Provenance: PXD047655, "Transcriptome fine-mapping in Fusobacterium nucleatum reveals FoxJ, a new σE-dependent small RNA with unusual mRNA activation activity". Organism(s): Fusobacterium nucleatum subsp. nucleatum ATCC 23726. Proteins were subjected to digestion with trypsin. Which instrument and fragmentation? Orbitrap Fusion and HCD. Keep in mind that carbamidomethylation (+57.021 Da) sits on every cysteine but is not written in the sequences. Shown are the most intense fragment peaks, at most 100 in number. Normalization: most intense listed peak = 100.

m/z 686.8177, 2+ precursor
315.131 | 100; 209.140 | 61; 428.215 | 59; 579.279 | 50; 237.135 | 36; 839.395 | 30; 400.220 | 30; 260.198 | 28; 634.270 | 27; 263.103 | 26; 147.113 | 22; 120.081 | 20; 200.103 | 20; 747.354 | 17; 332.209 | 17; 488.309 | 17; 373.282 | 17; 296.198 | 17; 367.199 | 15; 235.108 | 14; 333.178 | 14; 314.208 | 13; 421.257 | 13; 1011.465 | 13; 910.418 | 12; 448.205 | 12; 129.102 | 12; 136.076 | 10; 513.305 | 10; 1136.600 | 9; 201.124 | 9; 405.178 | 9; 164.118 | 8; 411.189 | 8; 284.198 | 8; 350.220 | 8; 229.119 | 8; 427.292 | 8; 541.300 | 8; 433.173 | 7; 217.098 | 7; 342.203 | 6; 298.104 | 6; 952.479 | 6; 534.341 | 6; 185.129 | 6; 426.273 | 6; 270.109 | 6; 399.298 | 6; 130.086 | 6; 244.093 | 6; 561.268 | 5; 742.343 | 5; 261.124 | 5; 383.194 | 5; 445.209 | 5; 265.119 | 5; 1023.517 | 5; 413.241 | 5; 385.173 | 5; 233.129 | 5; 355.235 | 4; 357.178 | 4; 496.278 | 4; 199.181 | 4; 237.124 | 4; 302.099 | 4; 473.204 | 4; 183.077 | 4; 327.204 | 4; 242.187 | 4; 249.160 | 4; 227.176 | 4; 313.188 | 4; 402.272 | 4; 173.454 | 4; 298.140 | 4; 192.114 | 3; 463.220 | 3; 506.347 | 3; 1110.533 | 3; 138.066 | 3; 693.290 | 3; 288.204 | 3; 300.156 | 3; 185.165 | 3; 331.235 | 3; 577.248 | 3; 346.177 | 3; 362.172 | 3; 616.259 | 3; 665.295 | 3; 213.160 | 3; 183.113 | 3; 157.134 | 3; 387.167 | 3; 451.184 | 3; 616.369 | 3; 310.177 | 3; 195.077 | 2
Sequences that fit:
  FDVTYIGEDGEK	0.99
Modifications: none
Molecular formula: C61H89N13O23
Monoisotopic mass: 1371.6194 Da
Explained intensity: 21%
Neutral mass: 1371.621 Da
Fragment matches:
147.113: y1
333.178: y3
448.205: y4
577.248: y5
634.270: y6
747.354: y7
910.418: y8
1011.465: y9
1110.533: y10
263.103: b2
362.172: b3
463.220: b4
129.102: y1-H2O
130.086: y1-NH3
616.259: y6-H2O
445.209: b4-H2O
235.108: a2
120.081: Imm-F
136.076: Imm-Y
Further peaks fit a co-eluting peptide: HVIALPYPDGYK (2+), giving b2 237.135, y2 310.177, b3 350.220, y3 367.199, b4 421.257, b5 534.341, y5 579.279, y6 742.343, y7 839.395, y8 952.479, y9 1023.517, y10 1136.600